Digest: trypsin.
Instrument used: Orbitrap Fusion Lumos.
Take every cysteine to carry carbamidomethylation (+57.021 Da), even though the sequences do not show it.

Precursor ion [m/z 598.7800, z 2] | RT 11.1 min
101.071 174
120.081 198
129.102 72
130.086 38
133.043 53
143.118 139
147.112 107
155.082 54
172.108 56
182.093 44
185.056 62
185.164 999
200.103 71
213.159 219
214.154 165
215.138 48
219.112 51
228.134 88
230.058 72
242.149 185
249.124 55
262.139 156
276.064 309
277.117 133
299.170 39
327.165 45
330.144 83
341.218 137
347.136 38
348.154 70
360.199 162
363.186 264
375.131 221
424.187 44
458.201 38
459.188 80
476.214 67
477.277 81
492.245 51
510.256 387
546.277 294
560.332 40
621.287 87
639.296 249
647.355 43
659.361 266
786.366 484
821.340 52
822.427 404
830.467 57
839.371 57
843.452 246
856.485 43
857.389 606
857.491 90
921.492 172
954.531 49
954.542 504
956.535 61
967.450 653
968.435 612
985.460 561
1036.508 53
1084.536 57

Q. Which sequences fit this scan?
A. CDVYLWGAGR, firm

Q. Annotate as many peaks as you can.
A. a1 = 133.043; b2 = 276.064; a3 = 347.136; y4 = 360.199; b3 = 375.131; y5 = 546.277; y6 = 659.361; y7 = 822.427; y8 = 921.492

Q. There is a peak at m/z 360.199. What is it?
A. Assignment for m/z 360.199: y4, i.e. the last 4 residues (GAGR), charge 1+.

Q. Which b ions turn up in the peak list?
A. b2 and b3.

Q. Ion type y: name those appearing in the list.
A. y4, y5, y6, y7 and y8.